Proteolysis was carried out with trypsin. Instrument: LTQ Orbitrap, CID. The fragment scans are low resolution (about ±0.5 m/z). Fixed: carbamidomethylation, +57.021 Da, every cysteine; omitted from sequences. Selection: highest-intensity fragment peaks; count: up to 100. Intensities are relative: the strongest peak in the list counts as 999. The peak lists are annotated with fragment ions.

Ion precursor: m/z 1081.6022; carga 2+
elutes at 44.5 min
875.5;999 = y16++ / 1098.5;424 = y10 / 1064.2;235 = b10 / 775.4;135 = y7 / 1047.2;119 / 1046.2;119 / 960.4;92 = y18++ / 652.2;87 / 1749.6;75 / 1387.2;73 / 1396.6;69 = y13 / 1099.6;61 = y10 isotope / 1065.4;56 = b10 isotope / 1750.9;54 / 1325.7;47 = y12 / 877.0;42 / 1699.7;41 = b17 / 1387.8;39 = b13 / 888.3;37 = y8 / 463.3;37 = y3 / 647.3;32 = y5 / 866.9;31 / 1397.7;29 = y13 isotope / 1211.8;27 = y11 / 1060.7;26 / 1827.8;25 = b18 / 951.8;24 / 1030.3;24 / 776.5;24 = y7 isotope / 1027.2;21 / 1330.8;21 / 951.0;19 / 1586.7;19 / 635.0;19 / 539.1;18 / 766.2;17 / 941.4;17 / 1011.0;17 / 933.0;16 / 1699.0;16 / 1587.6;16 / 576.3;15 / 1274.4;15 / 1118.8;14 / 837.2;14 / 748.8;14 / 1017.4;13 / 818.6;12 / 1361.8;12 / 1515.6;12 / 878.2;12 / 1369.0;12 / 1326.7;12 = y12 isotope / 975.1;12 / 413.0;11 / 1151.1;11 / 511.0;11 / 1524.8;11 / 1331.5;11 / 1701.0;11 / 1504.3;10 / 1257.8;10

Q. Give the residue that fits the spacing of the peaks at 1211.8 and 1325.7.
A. A residue mass of 114.0, that of asparagine (N), matches the observed gap of 113.9.

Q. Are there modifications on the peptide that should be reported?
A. The answer is no.

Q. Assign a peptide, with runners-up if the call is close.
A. EIGIPQQANIPLIGAAIQCR (99%)

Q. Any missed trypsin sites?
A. Missed sites: 0.

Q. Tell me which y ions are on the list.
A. y3, y5, y7, y8, y10, y11, y12, y13, y16 and y18.

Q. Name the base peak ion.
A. m/z 875.5 is y16++: the last 16 residues (PQQANIPLIGAAIQCR), charge 2+.